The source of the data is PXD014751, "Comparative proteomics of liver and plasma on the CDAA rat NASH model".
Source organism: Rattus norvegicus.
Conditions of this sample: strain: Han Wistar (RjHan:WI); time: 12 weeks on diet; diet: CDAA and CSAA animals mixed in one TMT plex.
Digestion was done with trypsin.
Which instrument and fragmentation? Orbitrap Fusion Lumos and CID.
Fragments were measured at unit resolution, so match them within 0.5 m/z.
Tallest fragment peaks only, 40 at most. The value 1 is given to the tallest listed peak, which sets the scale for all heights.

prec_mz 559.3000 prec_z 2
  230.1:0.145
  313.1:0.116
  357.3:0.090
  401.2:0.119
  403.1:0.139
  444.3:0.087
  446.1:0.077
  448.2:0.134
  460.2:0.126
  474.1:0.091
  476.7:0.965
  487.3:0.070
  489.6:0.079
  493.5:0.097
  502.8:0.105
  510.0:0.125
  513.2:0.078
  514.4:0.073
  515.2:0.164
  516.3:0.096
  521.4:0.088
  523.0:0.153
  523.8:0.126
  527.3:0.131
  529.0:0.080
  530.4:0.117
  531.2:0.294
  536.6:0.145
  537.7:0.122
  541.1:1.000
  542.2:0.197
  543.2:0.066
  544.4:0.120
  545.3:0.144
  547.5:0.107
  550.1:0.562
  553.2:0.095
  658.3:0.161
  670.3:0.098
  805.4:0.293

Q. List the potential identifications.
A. {"[TMT6plex]-AFPLFM[Oxidation]F": "98%"}

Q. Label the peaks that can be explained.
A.
550.1: precursor-H2O^2+
805.4: b5
658.3: b4
545.3: b3
448.2: b2
527.3: b3-H2O
460.2: y3
313.1: y2
670.3: y5

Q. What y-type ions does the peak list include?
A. y2, y3 and y5.

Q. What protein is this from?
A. Kynurenine formamidase (Afmid, M0RC77), residues 86 to 92.

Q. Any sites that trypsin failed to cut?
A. No site was missed.

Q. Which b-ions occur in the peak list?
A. b2, b3, b4 and b5.